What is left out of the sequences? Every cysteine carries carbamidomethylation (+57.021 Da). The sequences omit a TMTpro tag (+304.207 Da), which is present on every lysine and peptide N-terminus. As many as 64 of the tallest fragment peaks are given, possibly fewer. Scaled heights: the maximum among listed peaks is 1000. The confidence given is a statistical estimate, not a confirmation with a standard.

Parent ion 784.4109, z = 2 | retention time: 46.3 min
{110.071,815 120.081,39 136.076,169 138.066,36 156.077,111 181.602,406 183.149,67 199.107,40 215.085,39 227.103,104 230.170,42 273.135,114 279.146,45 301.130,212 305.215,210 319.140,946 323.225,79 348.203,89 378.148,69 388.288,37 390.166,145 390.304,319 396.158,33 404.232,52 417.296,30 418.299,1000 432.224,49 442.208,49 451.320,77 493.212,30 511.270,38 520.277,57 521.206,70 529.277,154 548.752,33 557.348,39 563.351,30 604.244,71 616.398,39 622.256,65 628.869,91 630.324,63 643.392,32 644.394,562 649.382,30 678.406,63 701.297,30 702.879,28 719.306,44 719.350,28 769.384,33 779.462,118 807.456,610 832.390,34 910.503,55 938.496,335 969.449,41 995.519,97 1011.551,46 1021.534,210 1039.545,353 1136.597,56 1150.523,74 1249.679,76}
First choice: LPEYMTPIHY
Match probability: 99%
Chemical formula: C68[13C]7H111N13[15N]2O19S | Precursor error: -0.3 ppm | Order taken from the database: P2-E3, H9-Y10
What each peak is:
Imm-H 110.071
Imm-Y 136.076
int. TP 199.107
int. PE 227.103
y2-H2O 301.130
whole tag 305.215
y2 319.140
int. PIH 348.203
int. YMT-H2O 378.148
int. PEY 390.166
a1 390.304
int. YMT 396.158
b1 418.299
y3 432.224
int. YMTP 493.212
y4-H2O 511.270
int. PEYM 521.206
y4 529.277
a3 616.398
int. PEYMT 622.256
y5 630.324
b3 644.394
int. PEYMTP 719.306
a4 779.462
b4 807.456
a5 910.503
b5 938.496
a6 1011.551
b6-H2O 1021.534
b6 1039.545
b7 1136.597
y9 1150.523
b8 1249.679

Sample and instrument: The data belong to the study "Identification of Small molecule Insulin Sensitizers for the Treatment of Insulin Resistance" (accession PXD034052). Origin (species): Mus musculus. The sample: multiplex: pooled TMTpro-16plex channels of mixed experimental conditions. Peptides were produced with trypsin as the protease. Instrument: Orbitrap Eclipse (fragmentation by HCD).